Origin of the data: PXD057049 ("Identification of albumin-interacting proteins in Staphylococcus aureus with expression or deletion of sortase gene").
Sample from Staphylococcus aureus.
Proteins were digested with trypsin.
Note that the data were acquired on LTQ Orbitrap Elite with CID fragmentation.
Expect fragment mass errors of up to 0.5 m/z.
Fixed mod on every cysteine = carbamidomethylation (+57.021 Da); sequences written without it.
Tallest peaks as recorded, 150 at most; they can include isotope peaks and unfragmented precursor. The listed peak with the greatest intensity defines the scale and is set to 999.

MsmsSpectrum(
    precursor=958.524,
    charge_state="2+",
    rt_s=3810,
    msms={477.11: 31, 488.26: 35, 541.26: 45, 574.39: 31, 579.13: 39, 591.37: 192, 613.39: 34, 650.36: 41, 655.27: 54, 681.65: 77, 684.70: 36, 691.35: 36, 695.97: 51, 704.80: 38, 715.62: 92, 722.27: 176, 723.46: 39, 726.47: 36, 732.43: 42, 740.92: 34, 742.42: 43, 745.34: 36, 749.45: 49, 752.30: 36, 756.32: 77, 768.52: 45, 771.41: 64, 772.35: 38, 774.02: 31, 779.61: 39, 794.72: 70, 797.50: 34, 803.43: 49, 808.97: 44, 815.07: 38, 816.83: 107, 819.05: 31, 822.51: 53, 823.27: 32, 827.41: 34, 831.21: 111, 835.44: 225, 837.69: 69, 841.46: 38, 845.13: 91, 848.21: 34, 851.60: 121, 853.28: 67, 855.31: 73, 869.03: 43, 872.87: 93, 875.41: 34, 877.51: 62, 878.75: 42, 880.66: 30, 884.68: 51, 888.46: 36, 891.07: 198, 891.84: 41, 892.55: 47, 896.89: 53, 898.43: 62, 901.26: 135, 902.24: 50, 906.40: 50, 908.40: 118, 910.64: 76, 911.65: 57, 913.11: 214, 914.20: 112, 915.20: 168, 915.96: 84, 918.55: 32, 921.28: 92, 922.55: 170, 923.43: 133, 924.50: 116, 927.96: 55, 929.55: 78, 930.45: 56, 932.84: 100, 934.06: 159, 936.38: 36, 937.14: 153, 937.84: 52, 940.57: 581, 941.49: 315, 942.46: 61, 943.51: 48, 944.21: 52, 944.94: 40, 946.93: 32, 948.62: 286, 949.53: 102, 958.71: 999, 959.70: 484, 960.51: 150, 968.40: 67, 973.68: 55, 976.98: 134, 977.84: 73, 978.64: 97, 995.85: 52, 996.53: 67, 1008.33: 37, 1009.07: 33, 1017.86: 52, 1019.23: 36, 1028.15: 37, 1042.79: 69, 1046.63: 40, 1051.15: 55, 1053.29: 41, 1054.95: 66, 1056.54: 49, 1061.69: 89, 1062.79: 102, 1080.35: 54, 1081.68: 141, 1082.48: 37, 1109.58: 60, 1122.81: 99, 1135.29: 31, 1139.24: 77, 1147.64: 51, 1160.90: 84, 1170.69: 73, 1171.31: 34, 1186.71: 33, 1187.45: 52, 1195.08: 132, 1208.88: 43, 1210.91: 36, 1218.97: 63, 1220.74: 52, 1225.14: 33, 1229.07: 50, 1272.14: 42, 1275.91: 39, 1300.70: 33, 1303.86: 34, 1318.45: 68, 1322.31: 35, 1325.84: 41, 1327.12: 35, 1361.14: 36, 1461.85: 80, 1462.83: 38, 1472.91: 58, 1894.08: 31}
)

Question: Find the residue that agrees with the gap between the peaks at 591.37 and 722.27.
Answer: Gap of 130.90 observed, consistent with residue mass 131.04 for methionine (M).

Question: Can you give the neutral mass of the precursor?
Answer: 1915.033 Da, from (m/z − 1.00728) × 2.

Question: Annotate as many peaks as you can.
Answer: 574.39: y5-NH3+, 591.37: y5+, 613.39: a6+, 722.27: y6+, 723.46: y6+ 13C, 756.32: b7+, 835.44: y7+, 940.57: a9+, 948.62: y8+, 1061.69: y9+, 1081.68: b10+, 1082.48: b10+ 13C, 1325.84: b12+, 1461.85: y13+, 1462.83: y13+ 13C

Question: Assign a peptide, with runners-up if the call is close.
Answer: LVEIGEDVIILMDSITR
Reliability: 99%

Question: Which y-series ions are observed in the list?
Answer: y5, y6, y7, y8, y9 and y13.